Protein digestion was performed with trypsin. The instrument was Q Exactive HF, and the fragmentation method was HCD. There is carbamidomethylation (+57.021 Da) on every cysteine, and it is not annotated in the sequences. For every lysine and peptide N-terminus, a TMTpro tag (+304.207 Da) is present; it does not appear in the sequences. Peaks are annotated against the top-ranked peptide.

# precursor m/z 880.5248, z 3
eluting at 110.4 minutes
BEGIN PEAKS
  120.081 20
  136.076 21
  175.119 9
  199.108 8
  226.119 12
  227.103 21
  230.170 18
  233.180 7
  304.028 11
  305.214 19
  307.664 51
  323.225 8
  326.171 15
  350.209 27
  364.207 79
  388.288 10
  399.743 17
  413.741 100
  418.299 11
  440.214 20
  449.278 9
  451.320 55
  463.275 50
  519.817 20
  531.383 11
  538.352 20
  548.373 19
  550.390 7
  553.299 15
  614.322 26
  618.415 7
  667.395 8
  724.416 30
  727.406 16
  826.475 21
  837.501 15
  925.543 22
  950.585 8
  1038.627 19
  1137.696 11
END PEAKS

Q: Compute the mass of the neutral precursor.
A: It comes to 2638.553 Da, via (m/z − 1.00728) × 3.

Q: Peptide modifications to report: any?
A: Modifications to report: none.

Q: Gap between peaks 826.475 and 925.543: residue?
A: That is a gap of 99.068, so it matches valine (V) (residue mass 99.068).

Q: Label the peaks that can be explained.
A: [(451.320, "y1 +K"), (538.352, "y2 +S"), (667.395, "y3 +E"), (724.416, "y4 +G"), (837.501, "y5 +L"), (950.585, "y6 +L"), (614.322, "b3 +GHD"), (307.664, "b3 2+"), (727.406, "b4 +I"), (364.207, "b4 2+"), (826.475, "b5 +V"), (413.741, "b5 2+"), (925.543, "b6 +V"), (463.275, "b6 2+"), (1038.627, "b7 +L"), (519.817, "b7 2+"), (1137.696, "b8 +V"), (199.108, "internal PE-CO"), (227.103, "internal PE"), (326.171, "internal VPE"), (440.214, "internal PEVN"), (553.299, "internal PEVNL"), (305.214, "tag ion")]

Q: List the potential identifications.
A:
1. GHDIVVLVPEVNLLLGESK (prob. 99%)